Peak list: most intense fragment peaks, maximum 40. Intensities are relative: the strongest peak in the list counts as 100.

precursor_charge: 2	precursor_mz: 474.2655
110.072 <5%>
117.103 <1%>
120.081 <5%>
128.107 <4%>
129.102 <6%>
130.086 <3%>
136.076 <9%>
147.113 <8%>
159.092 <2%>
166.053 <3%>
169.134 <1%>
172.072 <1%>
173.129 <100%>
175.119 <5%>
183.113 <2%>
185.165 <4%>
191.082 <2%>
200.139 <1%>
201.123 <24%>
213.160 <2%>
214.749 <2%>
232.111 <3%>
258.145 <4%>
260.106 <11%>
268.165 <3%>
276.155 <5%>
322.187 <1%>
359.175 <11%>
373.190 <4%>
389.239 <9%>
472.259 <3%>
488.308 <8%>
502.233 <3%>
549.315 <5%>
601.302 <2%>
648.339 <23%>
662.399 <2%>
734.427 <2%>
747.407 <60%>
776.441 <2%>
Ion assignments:
y1: 147.113
y2: 276.155
y3: 389.239
y4: 488.308
y5: 648.339
y6: 747.407
b2: 201.123
y1-H2O: 129.102
y1-NH3: 130.086
y2-H2O: 258.145
b2-H2O: 183.113
a2: 173.129
internal IV-CO: 185.165
internal IV: 213.160
internal VC[+57.0215]-CO: 232.111
internal VC[+57.0215]: 260.106
internal VC[+57.0215]V: 359.175
internal IVC[+57.0215]: 373.190
internal IVC[+57.0215]V: 472.259
internal C[+57.0215]VLQ[+0.9840]: 502.233
Possible identities:
1. SIVC[+57.0215]VLQ[+0.9840]K	confident, 99%
Formula: C41H74N10O13S
Precursor mass error: +0.7 ppm
Intensity explained: 84%
Bonds covered: 6 of 7
Measured neutral mass: 946.516 Da
Stretches of unproven order: S1-I2

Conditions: Sample: Nicotiana benthamiana. Sample details: material: leaf; extract: streptavidin-enriched biotinylated proteins; treatment: biotin labelling; method: Q Exactive HF, top7; pooled peak list. Digested with trypsin. These are deconvoluted peaks, so an ion of higher charge, the precursor included, can appear at its 1+ m/z.